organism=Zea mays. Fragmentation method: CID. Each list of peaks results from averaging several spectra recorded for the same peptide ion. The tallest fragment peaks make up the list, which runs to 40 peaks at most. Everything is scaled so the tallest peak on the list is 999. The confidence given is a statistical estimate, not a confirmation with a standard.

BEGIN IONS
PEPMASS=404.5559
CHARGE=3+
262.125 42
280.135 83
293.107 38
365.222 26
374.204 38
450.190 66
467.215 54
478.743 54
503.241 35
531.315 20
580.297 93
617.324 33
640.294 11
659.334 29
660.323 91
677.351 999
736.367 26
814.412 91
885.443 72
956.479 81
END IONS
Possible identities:
  AAIAAHPLYER (0.99)
Mods: none | Molecular formula: C55H86N16O15 | Calculated mass: 1210.6459 Da | Matched intensity: 92% | Backbone bonds with an ion: 6 of 10
Matched peaks:
  280.135 int. AAH
  293.107 int. YE
  374.204 int. PLY
  450.190 y3-NH3
  467.215 y3
  478.743 y8 2+
  503.241 int. PLYE
  580.297 y4
  659.334 y5-H2O
  660.323 y5-NH3
  677.351 y5
  814.412 y6
  885.443 y7
  956.479 y8